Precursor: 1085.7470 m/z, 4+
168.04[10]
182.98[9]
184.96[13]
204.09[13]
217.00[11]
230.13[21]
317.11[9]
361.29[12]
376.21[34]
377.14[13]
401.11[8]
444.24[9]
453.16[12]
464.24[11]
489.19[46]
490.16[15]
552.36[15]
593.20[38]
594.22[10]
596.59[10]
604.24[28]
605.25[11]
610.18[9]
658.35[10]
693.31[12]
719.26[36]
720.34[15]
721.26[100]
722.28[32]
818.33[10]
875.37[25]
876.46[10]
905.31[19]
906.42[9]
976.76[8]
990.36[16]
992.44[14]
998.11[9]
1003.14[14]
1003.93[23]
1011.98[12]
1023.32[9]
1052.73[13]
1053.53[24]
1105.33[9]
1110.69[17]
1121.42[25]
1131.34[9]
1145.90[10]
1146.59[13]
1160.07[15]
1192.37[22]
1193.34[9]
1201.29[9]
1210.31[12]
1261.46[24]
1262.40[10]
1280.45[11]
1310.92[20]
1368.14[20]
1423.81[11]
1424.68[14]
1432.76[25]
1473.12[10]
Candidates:
1) (tmt)-SFEQPSSEASVEDSNQADVK(tmt)S(ph)DEETDDGVDDLK(tmt) (low, 60%)
2) (tmt)-SFEQPSSEASVEDSNQADVK(tmt)SDEET(ph)DDGVDDLK(tmt) (very low, 25%)
3) (tmt)-SFEQPSSEASVEDS(ph)NQADVK(tmt)SDEETDDGVDDLK(tmt) (very low, 10%)
Positional isomers that this scan does not fully resolve.
Source protein: DmX-like protein 1 (DMXL1, Q9Y485); Residues: 416-448; Species: Homo sapiens
Peak assignments for the leading candidate: 317.11 b1; 376.21 y1; 464.24 b2; 489.19 y2; 490.16 y2+i; 593.20 b3; 594.22 b3+i; 604.24 y3; 605.25 y3+i; 719.26 y4; 720.34 y4+i; 721.26 b4; 722.28 b4+i; 818.33 y5 or b5; 875.37 y6; 876.46 y6+i; 905.31 b6; 906.42 b6+i; 976.76 b16(2+); 990.36 y7; 992.44 b7; 1011.98 b17(2+); 1105.33 y8; 1121.42 b8; 1145.90 y17-H3PO4(2+) or y27(3+); 1192.37 b9; 1193.34 b9+i; 1261.46 b10-H2O; 1368.14 y21-H3PO4(2+); 1432.76 y22-H3PO4(2+)

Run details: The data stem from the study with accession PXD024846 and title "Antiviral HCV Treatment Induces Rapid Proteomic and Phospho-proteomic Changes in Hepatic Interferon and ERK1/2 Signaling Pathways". Sample organism: Homo sapiens. Sample conditions: material: liver biopsy; clinical group: chronic hepatitis C virus infection; treatment: before and after direct-acting antiviral therapy mixed in TMT plex. Instrument of acquisition: Orbitrap Fusion. Expect fragment mass errors of up to 0.5 m/z.